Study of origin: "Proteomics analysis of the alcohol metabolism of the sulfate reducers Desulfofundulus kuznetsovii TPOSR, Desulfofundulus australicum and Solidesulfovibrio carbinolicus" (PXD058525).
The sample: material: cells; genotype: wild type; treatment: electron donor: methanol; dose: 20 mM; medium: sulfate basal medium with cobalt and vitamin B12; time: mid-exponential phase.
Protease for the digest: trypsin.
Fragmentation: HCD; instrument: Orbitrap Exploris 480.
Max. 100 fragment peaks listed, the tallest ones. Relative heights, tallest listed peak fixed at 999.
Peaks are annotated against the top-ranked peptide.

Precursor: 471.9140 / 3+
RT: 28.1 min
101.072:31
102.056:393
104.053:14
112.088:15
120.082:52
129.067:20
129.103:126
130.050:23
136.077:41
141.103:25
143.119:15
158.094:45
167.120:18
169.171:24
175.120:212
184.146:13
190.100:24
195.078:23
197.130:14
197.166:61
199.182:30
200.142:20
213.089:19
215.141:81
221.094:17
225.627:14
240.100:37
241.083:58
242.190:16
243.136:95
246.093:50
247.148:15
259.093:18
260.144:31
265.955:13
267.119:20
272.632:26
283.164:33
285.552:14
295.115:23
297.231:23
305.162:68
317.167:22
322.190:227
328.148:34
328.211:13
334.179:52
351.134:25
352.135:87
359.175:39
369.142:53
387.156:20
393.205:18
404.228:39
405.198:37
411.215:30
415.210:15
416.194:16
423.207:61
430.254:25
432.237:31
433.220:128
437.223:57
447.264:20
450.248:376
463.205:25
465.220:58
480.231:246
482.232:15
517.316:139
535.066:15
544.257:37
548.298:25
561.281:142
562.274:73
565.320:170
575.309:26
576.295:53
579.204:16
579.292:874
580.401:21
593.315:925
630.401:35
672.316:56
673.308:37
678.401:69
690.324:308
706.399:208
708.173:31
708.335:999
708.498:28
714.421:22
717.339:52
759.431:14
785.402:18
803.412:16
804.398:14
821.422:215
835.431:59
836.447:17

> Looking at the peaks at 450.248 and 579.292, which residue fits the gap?
Gap: 129.044 | Match: glutamate (E) | Residue mass: 129.043

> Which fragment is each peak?
175.120 → y1+ +R
322.190 → y2+ +F
450.248 → y3+ +Q
225.627 → y3++
579.292 → y4+ +E
708.335 → y5+ +E
821.422 → y6+ +L
411.215 → y6++
260.144 → b2+ +KM
423.207 → b3+ +Y
480.231 → b4+ +G
593.315 → b5+ +I
706.399 → b6+ +L
158.094 → y1-NH3+
305.162 → y2-NH3+
432.237 → y3-H2O+
433.220 → y3-NH3+
561.281 → y4-H2O+
690.324 → y5-H2O+
803.412 → y6-H2O+
804.398 → y6-NH3+
405.198 → b3-H2O+
463.205 → b4-NH3+
575.309 → b5-H2O+
565.320 → a5+
678.401 → a6+
215.141 → internal LE-CO
221.094 → internal YG
241.083 → internal EE-H2O
243.136 → internal LE
259.093 → internal EE
267.119 → internal MY-CO
295.115 → internal MY
334.179 → internal YGI
352.135 → internal MYG
369.142 → internal EEQ-H2O
387.156 → internal EEQ
447.264 → internal YGIL
465.220 → internal MYGI
101.072 → imm Q
102.056 → imm E
104.053 → imm M
112.088 → imm R-NH3
120.082 → imm F
136.077 → imm Y

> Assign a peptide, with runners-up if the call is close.
KMYGILEEQFR (0.99)

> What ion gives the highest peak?
m/z 708.335 is labelled y5+, which refers to the last 5 residues (EEQFR), charge 1+.